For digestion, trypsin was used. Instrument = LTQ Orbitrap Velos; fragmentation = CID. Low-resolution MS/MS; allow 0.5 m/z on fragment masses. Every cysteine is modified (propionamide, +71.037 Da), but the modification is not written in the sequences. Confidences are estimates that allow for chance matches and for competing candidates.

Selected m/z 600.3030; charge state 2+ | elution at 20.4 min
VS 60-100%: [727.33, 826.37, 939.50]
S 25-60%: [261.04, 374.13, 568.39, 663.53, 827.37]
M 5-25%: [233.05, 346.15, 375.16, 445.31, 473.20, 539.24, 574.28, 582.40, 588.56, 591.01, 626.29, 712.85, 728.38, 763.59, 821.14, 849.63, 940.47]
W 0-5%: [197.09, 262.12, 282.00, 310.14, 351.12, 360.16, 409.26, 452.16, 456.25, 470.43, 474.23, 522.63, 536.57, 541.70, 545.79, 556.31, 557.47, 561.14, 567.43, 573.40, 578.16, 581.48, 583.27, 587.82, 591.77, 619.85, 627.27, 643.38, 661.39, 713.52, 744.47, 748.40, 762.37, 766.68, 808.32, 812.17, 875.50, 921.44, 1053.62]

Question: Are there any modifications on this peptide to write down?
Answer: Yep: oxidation on M1 and oxidation on M10.

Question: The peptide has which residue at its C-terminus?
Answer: Lysine (K).

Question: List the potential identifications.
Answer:
1. M[+15.9949]IIVTSSTGM[+15.9949]K	almost certain

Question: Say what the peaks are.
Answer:
a2: 233.05
b2: 261.04
a3: 346.15
y3: 351.12
b3: 374.13
b3 isotope: 375.16
a4: 445.31
y4: 452.16
b4: 473.20
b4 isotope: 474.23
y5: 539.24
b5-H2O: 556.31
b5-H2O isotope: 557.47
b5: 574.28
y6: 626.29
y6 isotope: 627.27
b6-H2O: 643.38
b6: 661.39
y7: 727.33
y7 isotope: 728.38
b7: 748.40
y8-H2O: 808.32
y8: 826.37
y8 isotope: 827.37
y9-H2O: 921.44
y9: 939.50
y9 isotope: 940.47
b10: 1053.62

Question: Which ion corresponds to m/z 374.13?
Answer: Peak at m/z 374.13, assigned b3: the first 3 residues (MII), charge 1+.

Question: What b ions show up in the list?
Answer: b2, b3, b4, b5, b6, b7 and b10.

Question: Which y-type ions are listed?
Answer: y3, y4, y5, y6, y7, y8 and y9.

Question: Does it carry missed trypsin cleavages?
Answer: No missed cleavages.